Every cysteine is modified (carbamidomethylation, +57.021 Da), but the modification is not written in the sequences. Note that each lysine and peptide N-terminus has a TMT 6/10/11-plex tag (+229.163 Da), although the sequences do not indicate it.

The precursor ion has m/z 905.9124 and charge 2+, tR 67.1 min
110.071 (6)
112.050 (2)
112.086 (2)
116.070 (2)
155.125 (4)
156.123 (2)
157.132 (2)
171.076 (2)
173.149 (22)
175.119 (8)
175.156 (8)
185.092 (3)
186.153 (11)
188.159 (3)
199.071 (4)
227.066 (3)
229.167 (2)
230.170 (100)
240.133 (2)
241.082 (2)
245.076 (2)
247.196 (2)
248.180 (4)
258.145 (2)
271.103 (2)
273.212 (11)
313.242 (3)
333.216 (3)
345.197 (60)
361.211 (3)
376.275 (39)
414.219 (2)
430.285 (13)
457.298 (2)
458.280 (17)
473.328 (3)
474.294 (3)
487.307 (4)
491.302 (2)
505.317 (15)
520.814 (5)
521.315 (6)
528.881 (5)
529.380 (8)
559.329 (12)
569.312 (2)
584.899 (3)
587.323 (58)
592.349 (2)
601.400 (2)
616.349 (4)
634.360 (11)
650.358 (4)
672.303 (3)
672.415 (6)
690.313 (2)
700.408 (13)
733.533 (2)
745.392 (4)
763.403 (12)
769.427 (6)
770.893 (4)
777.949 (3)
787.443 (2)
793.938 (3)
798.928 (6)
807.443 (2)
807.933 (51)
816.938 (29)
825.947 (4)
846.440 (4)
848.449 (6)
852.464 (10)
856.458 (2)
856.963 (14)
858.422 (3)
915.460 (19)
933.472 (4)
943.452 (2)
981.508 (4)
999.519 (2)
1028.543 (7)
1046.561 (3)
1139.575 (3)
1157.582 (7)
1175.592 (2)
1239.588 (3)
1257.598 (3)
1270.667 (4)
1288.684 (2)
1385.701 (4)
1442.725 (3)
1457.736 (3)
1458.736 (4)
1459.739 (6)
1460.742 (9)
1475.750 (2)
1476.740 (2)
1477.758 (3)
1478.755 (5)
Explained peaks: 376.275: y1; 505.317: y2; 634.360: y3; 763.403: y4; 345.197: b1; 458.280: b2; 587.323: b3; 700.408: b4; 487.307: y2-H2O; 616.349: y3-H2O; 745.392: y4-H2O; 846.440: y5-H3PO4; 569.312: b3-H2O; 769.427: b5-H3PO4; 430.285: a2; 559.329: a3; 672.415: a4; 230.170: whole tag
Putative peptide: DIEIS[+79.9663]T[+79.9663]EEEK
Reliability: 0.99
PTMs: phosphorylation on S5 and phosphorylation on T6; Calculated mass: 1809.8092 Da; Precursor mass error: +0.6 ppm; Share of listed intensity explained: 47%; Backbone bonds with an ion: 8 of 9; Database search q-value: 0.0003; Organism: Homo sapiens; Precursor neutral mass: 1809.810 Da; Order taken from the database: S5-T6

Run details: Origin (species): Homo sapiens. The sample: strain: HuCCT1; material: biliary tract cancer cells; extract: IMAC phosphopeptide enrichment. The enzyme used for digestion was trypsin. Tandem mass spectra were obtained on Q Exactive.